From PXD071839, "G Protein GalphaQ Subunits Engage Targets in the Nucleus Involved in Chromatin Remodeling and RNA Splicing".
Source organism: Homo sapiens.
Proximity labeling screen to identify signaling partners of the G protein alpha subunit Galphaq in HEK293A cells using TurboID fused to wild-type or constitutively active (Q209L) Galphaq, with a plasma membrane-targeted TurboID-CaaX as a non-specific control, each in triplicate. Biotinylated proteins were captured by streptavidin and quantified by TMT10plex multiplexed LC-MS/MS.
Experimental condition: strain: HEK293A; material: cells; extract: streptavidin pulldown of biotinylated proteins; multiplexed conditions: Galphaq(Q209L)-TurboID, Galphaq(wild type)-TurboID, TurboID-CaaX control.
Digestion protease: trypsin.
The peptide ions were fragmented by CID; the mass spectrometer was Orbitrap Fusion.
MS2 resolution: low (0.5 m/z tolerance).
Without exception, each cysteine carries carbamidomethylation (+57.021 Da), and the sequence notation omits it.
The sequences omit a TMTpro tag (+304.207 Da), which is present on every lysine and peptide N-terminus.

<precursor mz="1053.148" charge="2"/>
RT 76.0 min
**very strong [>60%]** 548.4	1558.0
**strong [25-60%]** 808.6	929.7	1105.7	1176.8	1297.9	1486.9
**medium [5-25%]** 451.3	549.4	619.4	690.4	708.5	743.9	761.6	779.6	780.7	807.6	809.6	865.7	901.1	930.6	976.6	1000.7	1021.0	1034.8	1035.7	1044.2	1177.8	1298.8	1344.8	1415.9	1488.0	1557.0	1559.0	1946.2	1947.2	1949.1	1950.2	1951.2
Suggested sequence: AKPAEAPAAAAPK
Match probability: 99%
Other possibilities: n/a
Intensity explained: 84%
Bond coverage: 10 of 12
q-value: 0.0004
Protein: Dihydrolipoyllysine-residue succinyltransferase component of 2-oxoglutarate dehydrogenase complex, mitochondrial (DLST, P36957)
Residues: 153-165
Species: Homo sapiens
Annotated peaks:
* 451.3 = y1
* 548.4 = y2
* 619.4 = y3
* 690.4 = y4
* 761.6 = y5
* 929.7 = y7
* 1000.7 = y8
* 1297.9 = y11
* 865.7 = y12^2+
* 808.6 = b2
* 976.6 = b4
* 1105.7 = b5
* 1176.8 = b6
* 1344.8 = b8
* 1415.9 = b9
* 708.5 = b9^2+
* 1486.9 = b10
* 1558.0 = b11
* 779.6 = b11^2+
* 1044.2 = precursor-H2O^2+
* 549.4 = y2 isotope
* 809.6 = b2 isotope
* 930.6 = y7 isotope
* 1177.8 = b6 isotope
* 1298.8 = y11 isotope
* 1488.0 = b10 isotope
* 1559.0 = b11 isotope